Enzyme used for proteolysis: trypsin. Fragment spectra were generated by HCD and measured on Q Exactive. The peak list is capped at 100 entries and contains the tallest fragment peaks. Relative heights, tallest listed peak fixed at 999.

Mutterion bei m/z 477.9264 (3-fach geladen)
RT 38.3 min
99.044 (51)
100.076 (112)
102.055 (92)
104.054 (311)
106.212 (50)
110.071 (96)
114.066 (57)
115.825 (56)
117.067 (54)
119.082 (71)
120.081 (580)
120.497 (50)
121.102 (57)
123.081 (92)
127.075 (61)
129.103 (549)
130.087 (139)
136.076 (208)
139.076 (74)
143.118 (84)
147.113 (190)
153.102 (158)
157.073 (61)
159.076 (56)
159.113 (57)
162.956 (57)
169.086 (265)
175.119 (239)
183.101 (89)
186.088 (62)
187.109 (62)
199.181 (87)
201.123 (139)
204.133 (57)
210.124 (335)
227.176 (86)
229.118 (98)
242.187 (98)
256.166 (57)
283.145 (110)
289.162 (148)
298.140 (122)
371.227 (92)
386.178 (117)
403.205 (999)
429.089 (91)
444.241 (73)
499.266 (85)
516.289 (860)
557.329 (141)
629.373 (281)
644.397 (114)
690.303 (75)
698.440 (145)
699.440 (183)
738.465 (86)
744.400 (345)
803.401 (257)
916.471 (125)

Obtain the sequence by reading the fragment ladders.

Precursor (3+) at m/z 477.9264: neutral mass 1430.757 Da.

y-ion ladder, read starting at the C-terminus, from H2O plus a proton (19.018):
y1 175.119: +156.101 = R
y2 289.162: +114.043 = N
y3 403.205: +114.043 = N
y4 516.289: +113.084 = L/I
y5 629.373: +113.084 = L/I
y6 744.400: +115.027 = D
Mass difference, last y ion to MH+: 687.36 = an unassigned stretch

b series, read from the N-terminus, starting from a proton (1.007):
b2 242.187: +241.180 = maybe K + L/I; order not shown
b3 371.227: +129.040 = E
b5 557.329: +186.102 = maybe S + V; order not shown
b7 803.401: +246.072 = maybe D + M; order not shown
b8 916.471: +113.070 = L/I

Across the two ladders, b 557.329 to the complement of y 744.400: 131.04 = M

So far the sequence reads <gap 241.180>E<gap 186.102>MDLLNNR, with masses in place of the unread parts. L = Leu or Ile.

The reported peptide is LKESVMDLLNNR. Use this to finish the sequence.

LK accounts for the 241.180 gap (calc. 241.179).
SV accounts for the 186.102 gap (calc. 186.100).
Total: 1430.755 Da calculated, 1430.757 Da from the precursor.

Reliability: very high, 98%
Fragment matches: 102.055 (immonium E), 104.054 (immonium M), 159.113 (int(SV-CO)), 175.119 (y1), 187.109 (int(SV)), 199.181 (int(LL-CO)), 201.123 (int(DL-CO)), 227.176 (int(LL)), 229.118 (int(DL)), 242.187 (b2), 289.162 (y2), 371.227 (b3), 386.178 (y3-NH3), 403.205 (y3), 499.266 (y4-NH3), 516.289 (y4), 557.329 (b5), 629.373 (y5), 744.400 (y6), 803.401 (b7), 916.471 (b8)